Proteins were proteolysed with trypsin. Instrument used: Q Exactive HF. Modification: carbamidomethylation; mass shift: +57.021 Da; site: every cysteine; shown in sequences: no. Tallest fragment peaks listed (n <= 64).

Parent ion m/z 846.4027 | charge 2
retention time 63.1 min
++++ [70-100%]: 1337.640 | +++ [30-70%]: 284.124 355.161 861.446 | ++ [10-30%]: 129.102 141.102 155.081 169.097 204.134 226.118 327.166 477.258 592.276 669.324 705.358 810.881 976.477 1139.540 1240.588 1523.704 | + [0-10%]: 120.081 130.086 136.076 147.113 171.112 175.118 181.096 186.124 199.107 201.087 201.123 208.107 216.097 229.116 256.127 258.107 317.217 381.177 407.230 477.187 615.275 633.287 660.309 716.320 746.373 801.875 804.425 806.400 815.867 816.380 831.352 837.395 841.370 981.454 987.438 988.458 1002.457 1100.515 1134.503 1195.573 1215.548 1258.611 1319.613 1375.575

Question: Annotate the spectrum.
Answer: y1 (147.11); y2 (204.13); y3 (317.22); y5 (592.28); y6 (705.36); y7 (804.43); y8 (861.45); y9 (976.48); y10 (1139.54); y11 (1240.59); y12 (1337.64); y12^2+ (669.32); y14 (1523.70); y15^2+ (810.88); b2 (169.10); b3 (226.12); b4 (355.16); b7 (716.32); b8 (831.35); b10 (987.44); b11 (1100.52); b12 (1215.55); b13 (1375.58); y1-H2O (129.10); y1-NH3 (130.09); y2-H2O (186.12); y15-H2O^2+ (801.88); b3-H2O (208.11); a2 (141.10); a4 (327.17); prec-H2O^2+ (837.40); internal-PG (155.08); internal-IG (171.11); internal-PT-H2O (181.10); internal-PT (199.11); internal-ID-CO (201.12); internal-ID (229.12); internal-PGE (284.12); internal-PGEP (381.18); internal-PTYDGV (633.29); imm(Y) (136.08)

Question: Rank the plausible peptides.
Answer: APGEPTYDGVIDCIGK
Estimated probability: 0.99

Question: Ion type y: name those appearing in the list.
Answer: y1, y2, y3, y5, y6, y7, y8, y9, y10, y11, y12, y14 and y15.

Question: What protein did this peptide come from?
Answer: Mitochondrial glutamate carrier 2 (A0A7M7HD32), residues 260 to 275.

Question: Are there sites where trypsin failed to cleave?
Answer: No, none.

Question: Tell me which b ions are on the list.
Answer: b2, b3, b4, b7, b8, b10, b11, b12 and b13.